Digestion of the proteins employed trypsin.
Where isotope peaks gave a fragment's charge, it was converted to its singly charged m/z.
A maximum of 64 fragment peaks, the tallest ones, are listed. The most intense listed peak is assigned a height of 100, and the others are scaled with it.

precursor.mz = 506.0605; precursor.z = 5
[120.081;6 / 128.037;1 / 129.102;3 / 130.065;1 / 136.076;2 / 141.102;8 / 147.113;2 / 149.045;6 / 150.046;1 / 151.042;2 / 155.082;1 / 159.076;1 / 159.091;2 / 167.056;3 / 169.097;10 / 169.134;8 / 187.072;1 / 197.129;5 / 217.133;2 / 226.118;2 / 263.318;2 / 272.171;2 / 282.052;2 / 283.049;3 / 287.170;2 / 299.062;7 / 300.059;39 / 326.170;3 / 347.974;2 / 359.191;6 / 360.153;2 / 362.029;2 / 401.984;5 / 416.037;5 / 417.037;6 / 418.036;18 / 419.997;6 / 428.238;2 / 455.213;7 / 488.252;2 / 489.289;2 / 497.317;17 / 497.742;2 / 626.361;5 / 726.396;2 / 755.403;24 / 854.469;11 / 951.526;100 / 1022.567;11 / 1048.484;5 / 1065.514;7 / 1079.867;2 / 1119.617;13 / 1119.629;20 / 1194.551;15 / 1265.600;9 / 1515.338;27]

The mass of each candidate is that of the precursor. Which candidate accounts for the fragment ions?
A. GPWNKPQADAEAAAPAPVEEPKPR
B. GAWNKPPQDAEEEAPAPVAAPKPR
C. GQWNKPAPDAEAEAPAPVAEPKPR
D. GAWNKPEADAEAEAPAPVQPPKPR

Option A.

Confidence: near certain, 99%
Matched peaks:
| m/z | ion |
|---|---|
| 141.102 | internal-AP-CO |
| 155.082 | b2 |
| 159.076 | internal-AD-CO |
| 159.091 | imm W |
| 169.097 | internal-AP |
| 169.134 | internal-PV-CO |
| 187.072 | internal-AD |
| 197.129 | internal-PV |
| 226.118 | internal-PQ |
| 272.171 | y2 |
| 326.170 | internal-PVE |
| 455.213 | b4 |
| 497.317 | y4 |
| 497.742 | b9(2+) |
| 626.361 | y5 |
| 755.403 | y6 |
| 854.469 | y7 |
| 951.526 | y8 |
| 1022.567 | y9 |
| 1048.484 | b10-NH3 |
| 1065.514 | b10 |
| 1119.617 | y10 |
| 1194.551 | b11 |
| 1265.600 | b12 |